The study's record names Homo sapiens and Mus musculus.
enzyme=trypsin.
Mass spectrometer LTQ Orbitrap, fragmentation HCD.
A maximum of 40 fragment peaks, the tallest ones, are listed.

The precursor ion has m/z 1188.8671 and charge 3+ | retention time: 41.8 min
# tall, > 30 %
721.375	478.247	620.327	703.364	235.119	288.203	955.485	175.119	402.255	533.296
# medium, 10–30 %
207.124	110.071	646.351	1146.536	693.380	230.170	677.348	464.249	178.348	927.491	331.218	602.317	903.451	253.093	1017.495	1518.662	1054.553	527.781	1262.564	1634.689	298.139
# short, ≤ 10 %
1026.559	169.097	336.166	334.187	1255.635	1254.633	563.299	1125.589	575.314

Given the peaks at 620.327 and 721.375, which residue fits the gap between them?
For a gap of 101.048, the match is threonine (T), with residue mass 101.048.

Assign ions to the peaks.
[(175.119, "y1+ +R"), (288.203, "y2+ +L"), (575.314, "y5+ +SAE"), (646.351, "y6+ +A"), (903.451, "y9+ +GAE"), (1017.495, "y10+ +N"), (1146.536, "y11+ +E"), (1518.662, "y14+ +EQD"), (331.218, "b1+ +(+229.16)-T"), (402.255, "b2+ +A"), (533.296, "b3+ +M"), (620.327, "b4+ +S"), (721.375, "b5+ +T"), (955.485, "b7+ +PH"), (478.247, "b7++"), (1054.553, "b8+ +V"), (527.781, "b8++"), (1125.589, "b9+ +A"), (563.299, "b9++"), (1254.633, "b10+ +E"), (602.317, "b4-H2O+"), (703.364, "b5-H2O+"), (693.380, "a5+"), (927.491, "a7+"), (1026.559, "a8+"), (169.097, "internal PA"), (207.124, "internal PH-CO"), (235.119, "internal PH"), (253.093, "internal HD"), (298.139, "internal AEP"), (334.187, "internal PHV"), (336.166, "internal TPH"), (110.071, "Imm-H"), (230.170, "whole tag"), (1255.635, "b10+ isotope")]

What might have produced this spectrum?
  (+229.16)-TAMSTPHVAEPAENEHDEQDENGAEASAELR - 0.99

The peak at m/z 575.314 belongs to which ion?
Ion: y5+. m/z: 575.314. Corresponds to the last 5 residues (SAELR), charge 1+.

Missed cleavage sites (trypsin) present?
It has none.

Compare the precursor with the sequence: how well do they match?
The mass error is -3.2 ppm, as the calculated m/z is 1188.8709.

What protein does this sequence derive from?
Moesin (Msn, P26041, Mus musculus), residues 465 to 495.